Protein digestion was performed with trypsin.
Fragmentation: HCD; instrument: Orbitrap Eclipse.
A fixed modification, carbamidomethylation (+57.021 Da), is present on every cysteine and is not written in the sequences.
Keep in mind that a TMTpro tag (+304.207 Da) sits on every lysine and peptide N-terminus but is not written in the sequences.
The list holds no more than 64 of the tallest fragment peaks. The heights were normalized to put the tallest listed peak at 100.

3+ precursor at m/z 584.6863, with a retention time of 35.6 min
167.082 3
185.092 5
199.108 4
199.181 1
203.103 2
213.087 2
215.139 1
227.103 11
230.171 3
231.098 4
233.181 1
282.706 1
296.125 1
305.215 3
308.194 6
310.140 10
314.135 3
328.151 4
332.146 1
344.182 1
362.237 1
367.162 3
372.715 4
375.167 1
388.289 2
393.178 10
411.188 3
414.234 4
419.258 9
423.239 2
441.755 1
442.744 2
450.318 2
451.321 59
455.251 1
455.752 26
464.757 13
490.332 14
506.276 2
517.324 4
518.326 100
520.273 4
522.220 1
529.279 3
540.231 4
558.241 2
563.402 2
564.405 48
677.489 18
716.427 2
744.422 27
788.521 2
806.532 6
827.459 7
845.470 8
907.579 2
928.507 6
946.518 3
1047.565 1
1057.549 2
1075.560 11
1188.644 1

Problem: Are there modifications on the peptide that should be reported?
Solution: No modification to report.

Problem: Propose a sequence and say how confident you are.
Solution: GGVPETTELLK
Est. probability: 99%
Next best: -

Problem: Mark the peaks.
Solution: b3 (518.326) | y1 (451.321) | y2 (564.405) | b5 (744.422) | y3 (677.489) | a3 (490.332) | b8 (1075.560) | internal PE (227.103) | internal PET-H2O (310.140) | b2 (419.258) | b6 (845.470) | b6-H2O (827.459) | b7-H2O (928.507) | y4 (806.532) | internal TT-H2O (185.092) | internal ET (231.098) | internal PET (328.151) | internal PE-CO (199.108) | tag ion (305.215) | internal ETT-H2O (314.135) | b7 (946.518) | a5 (716.427) | internal TT (203.103) | y5 (907.579) | internal PETTE (558.241) | b8-H2O (1057.549) | y4-H2O (788.521) | internal ET-H2O (213.087) | a8 (1047.565) | b9 (1188.644) | y2++ (282.706) | b1 (362.237) | internal ETT (332.146) | internal TEL (344.182)

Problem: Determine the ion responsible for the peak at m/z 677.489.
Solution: The peak at m/z 677.489 is assigned to y3, which represents the last 3 residues (LLK), charge 1+.

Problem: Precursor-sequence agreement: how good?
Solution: Theoretical m/z = 584.6848, thus error = +2.6 ppm.

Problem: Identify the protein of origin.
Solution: Aldehyde dehydrogenase, dimeric NADP-preferring (Aldh3a1, P47739), residues 168 to 178.